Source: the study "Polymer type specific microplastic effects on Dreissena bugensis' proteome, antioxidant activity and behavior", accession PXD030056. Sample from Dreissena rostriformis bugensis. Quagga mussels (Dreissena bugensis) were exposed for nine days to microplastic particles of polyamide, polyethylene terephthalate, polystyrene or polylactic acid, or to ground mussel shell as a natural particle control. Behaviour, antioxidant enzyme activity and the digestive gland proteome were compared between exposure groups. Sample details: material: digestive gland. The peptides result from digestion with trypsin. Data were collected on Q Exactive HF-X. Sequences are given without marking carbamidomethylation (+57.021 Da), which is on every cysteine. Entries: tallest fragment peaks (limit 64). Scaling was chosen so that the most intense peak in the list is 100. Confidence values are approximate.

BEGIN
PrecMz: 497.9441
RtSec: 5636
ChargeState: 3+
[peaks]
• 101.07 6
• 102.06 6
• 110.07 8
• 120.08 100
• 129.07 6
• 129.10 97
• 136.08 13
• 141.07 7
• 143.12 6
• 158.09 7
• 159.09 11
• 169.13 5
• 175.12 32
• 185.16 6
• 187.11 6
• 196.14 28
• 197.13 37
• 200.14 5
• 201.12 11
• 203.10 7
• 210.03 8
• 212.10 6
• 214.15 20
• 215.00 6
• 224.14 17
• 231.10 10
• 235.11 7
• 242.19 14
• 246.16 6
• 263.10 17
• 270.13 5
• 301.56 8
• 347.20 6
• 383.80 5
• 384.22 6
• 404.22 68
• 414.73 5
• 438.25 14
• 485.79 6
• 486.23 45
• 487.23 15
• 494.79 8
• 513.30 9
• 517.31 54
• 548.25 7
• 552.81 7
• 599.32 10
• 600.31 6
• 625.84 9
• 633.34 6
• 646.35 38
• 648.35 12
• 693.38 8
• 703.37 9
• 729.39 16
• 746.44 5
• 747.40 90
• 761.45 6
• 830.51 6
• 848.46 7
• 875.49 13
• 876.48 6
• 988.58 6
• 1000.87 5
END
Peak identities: 101.07 -> a1, 102.06 -> imm(E), 120.08 -> imm(F), 158.09 -> y1-NH3, 175.12 -> y1, 203.10 -> internal-TE-CO, 214.15 -> a2, 224.14 -> b2-H2O, 231.10 -> internal-TE, 235.11 -> internal-FD-CO, 242.19 -> internal-LK, 246.16 -> y2, 263.10 -> internal-FD, 347.20 -> y3, 404.22 -> y4, 414.73 -> b7-H2O 2+, 438.25 -> y8 2+, 485.79 -> y9-H2O 2+, 486.23 -> b4-H2O, 487.23 -> b4-NH3, 494.79 -> y9 2+, 517.31 -> y5, 599.32 -> b5-H2O, 625.84 -> y11 2+, 646.35 -> y6, 729.39 -> y7-H2O, 747.40 -> y7, 875.49 -> y8, 988.58 -> y9
Call: QLFDLKTELGTAR
Confidence in the match: secure, 99%
Mods: none
Elemental formula: C66H110N18O21
Theoretical neutral mass: 1490.8093 Da
Error: +0.8 ppm
Share of listed intensity explained: 63%
Backbone bonds with an ion: 10 of 12
Source protein: Large ribosomal subunit protein uL29 (DPMN_111794, A0A9D4KEH4)
Protein positions: 22-34
Measured neutral mass: 1490.810 Da